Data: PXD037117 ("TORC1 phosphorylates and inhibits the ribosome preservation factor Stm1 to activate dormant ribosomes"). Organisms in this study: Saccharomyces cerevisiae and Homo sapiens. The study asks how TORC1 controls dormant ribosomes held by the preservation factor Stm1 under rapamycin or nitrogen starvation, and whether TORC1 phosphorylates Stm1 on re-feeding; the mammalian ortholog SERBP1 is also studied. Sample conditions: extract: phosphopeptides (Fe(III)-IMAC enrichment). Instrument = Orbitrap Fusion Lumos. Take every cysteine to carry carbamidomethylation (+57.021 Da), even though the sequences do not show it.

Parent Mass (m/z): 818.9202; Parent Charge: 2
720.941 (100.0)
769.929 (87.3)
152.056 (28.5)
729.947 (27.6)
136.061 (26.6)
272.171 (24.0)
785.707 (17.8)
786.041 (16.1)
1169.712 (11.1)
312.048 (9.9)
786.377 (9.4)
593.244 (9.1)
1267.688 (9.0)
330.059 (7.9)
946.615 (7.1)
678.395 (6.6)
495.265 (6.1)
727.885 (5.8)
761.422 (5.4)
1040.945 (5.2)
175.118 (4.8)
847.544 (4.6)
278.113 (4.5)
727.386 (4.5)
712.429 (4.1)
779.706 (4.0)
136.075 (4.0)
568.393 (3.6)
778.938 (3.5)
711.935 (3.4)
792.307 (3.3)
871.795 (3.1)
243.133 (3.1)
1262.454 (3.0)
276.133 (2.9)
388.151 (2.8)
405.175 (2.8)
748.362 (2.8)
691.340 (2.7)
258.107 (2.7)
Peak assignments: no ion series assigned
Suggested sequence: unassigned
Observed mass: 1635.826 Da